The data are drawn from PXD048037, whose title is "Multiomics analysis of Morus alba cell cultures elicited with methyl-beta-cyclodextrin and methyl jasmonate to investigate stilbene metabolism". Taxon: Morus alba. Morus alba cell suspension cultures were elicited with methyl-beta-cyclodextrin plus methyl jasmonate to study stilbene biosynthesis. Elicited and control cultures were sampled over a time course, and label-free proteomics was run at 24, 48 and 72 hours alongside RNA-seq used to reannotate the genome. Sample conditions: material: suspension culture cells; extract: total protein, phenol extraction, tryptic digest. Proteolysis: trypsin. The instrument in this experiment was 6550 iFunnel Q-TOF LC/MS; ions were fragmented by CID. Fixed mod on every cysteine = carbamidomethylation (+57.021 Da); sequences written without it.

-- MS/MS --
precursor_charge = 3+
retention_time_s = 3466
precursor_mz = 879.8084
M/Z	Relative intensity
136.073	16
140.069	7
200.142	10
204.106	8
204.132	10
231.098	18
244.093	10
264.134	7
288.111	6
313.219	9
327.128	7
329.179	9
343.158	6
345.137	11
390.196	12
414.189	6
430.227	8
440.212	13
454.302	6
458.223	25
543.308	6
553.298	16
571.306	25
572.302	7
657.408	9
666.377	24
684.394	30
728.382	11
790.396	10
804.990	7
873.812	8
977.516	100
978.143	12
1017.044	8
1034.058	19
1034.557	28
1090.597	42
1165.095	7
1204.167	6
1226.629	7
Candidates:
* TEGGILLPTTAQTKPQGGEVVAVGEGK, probability 90%
Calculated monoisotopic mass: 2636.4021 Da; Bond coverage: 9 of 26; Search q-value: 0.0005; Source protein: 20 kDa chaperonin, chloroplastic (L484_004086, W9R4V1); Location: 82-108; Observed mass: 2636.403 Da
Explained peaks: y2 (204.132), y4 (390.196), y13 (1226.629), y15^2 (728.382), y20^2 (977.516), y21^2 (1034.058), y22^2 (1090.597), y25^2 (1204.167), b2 (231.098), b4 (345.137), b5 (458.223), b6 (571.306), b7 (684.394), b4-H2O (327.128), b5-H2O (440.212), b6-H2O (553.298), b7-H2O (666.377), a5 (430.227), a6 (543.308), parent-H2O^3 (873.812), int. EGG (244.093), int. GGEV (343.158), y21^2 isotope (1034.557)